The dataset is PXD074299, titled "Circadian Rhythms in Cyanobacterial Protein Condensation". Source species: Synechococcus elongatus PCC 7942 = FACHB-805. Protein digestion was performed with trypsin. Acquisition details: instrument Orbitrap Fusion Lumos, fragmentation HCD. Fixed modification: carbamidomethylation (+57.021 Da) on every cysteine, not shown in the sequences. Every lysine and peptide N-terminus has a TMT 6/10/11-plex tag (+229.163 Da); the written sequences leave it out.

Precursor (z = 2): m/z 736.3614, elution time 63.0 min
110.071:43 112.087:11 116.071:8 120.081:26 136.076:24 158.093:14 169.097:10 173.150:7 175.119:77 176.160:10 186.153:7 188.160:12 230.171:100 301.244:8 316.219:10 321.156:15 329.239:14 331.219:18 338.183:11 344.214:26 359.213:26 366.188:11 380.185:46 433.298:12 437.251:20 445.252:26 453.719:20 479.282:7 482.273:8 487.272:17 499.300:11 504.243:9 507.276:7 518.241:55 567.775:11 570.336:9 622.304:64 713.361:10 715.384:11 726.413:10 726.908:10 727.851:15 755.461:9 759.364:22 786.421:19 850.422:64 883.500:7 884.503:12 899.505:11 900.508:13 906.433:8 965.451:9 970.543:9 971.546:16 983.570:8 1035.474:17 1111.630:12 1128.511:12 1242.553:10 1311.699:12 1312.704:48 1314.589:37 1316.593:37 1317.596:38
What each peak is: 175.119 y1, 338.183 y2, 437.251 y3, 713.361 y5, 850.422 y6, 965.451 y7, 1128.511 y8, 344.214 b1, 507.276 b2, 622.304 b3, 759.364 b4, 380.185 b4++, 906.433 b5, 453.719 b5++, 1035.474 b6, 518.241 b6++, 567.775 b7++, 158.093 y1-NH3, 321.156 y2-NH3, 316.219 a1, 479.282 a2, 727.851 precursor-NH3++, 110.071 immonium H, 112.087 immonium R-NH3, 120.081 immonium F, 136.076 immonium Y, 230.171 tag ion
Candidate: NYDHFEVYR 99%
PTMs: only the fixed ones; Elemental formula: C65[13C]4H95N16[15N]O19; Calculated mass: 1470.7095 Da; Precursor mass error: -0.8 ppm; Bond coverage: 8 of 8; Precursor neutral mass: 1470.708 Da; Residues whose order the peaks leave open: none
Likely co-fragmented peptide: EQVEAIAPAVGR, charge 2, m/z 734.92; its peaks: 487.272 b2, 499.300 y5, 570.336 y6, 715.384 b4, 786.421 b5, 883.500 y9, 899.505 b6, 970.543 b7